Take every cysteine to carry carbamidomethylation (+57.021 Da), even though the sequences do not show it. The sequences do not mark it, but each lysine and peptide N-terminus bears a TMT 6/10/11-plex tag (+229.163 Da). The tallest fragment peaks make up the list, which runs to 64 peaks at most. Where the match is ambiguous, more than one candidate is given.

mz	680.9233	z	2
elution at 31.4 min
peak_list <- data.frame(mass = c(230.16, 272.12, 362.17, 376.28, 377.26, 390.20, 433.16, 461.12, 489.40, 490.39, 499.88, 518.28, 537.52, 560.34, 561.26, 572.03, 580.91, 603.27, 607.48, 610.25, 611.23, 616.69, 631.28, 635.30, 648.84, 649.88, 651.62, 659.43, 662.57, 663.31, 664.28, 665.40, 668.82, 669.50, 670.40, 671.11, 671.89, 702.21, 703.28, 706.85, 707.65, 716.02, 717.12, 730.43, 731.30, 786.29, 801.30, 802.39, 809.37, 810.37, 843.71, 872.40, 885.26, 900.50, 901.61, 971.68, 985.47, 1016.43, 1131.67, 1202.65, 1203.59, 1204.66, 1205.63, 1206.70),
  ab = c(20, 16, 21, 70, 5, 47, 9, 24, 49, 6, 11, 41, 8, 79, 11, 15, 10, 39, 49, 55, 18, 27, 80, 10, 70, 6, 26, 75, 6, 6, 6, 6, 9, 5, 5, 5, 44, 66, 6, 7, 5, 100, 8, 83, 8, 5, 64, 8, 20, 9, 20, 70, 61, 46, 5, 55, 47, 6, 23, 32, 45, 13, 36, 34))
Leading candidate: CAGIAVAIK, firm, 99%
Chemical formula: C55[13C]8H111N13[15N]2O15S
Theoretical neutral mass: 1359.8314 Da
Bonds covered: 8 of 8
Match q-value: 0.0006
Observed mass: 1359.832 Da
Cleavage: one end was not made by the enzyme
Stretches of unproven order: none
Fragment assignments:
362.17 a1
376.28 y1
377.26 y1 isotope
390.20 b1
433.16 a2
461.12 b2
489.40 y2
518.28 b3
560.34 y3
561.26 y3 isotope
631.28 b4
659.43 y4
671.89 parent-H2O++
702.21 b5
703.28 b5 isotope
730.43 y5
731.30 y5 isotope
801.30 b6
802.39 b6 isotope
843.71 y6
872.40 b7
900.50 y7
901.61 y7 isotope
971.68 y8
985.47 b8

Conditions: The sample was taken from Mus musculus. Sample conditions: material: liver; strain: Collaborative Cross inbred strains (mixed); mixed: 10 Collaborative Cross mice of both sexes plus pooled reference channel. Digestion of the proteins employed trypsin. Instrument: Orbitrap Fusion Lumos; fragmentation: CID. Expect fragment mass errors of up to 0.5 m/z.